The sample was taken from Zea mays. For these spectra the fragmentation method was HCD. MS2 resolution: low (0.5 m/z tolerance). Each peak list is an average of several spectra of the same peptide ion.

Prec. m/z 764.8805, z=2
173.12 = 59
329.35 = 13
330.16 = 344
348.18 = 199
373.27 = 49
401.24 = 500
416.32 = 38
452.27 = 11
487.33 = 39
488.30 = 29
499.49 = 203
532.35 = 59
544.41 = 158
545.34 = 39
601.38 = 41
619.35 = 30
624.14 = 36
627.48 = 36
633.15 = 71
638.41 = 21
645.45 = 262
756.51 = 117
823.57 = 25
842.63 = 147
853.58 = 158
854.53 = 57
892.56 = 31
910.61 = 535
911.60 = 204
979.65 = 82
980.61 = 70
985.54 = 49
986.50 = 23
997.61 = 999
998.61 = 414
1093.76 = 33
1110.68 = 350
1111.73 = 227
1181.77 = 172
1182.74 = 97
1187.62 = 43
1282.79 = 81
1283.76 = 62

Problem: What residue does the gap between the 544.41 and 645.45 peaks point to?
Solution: The gap equals 101.04 and corresponds to threonine (T), which has a residue mass of 101.05.

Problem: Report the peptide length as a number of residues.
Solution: Length: 15 residues.

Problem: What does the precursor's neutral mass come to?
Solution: The m/z less the proton mass (1.00728), all multiplied by 2, is 1527.746 Da.

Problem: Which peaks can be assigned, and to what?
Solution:
544.41  y5+
645.45  y6+
853.58  y8+
910.61  y9+
997.61  y10+
499.49  y10++
1110.68  y11+
1181.77  y12+
1282.79  y13+
348.18  b3+
532.35  b5+
619.35  b6+
985.54  b10+
627.48  y6-H2O+
892.56  y9-H2O+
979.65  y10-H2O+
1093.76  y11-NH3+
330.16  b3-H2O+
401.24  b4-H2O+
601.38  b6-H2O+
545.34  y5+ M+1
854.53  y8+ M+1
911.60  y9+ M+1
986.50  b10+ M+1
998.61  y10+ M+1
1111.73  y11+ M+1
1182.74  y12+ M+1

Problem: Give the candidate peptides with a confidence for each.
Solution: DMTALSGAHTIGQAR, 0.99

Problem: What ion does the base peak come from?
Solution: At m/z 997.61 the ion is y10+, which denotes the last 10 residues (SGAHTIGQAR), charge 1+.

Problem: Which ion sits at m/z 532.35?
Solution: m/z 532.35 is identified as b5+, representing the first 5 residues (DMTAL), charge 1+.

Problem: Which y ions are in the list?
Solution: y5, y6, y8, y9, y10, y11, y12 and y13.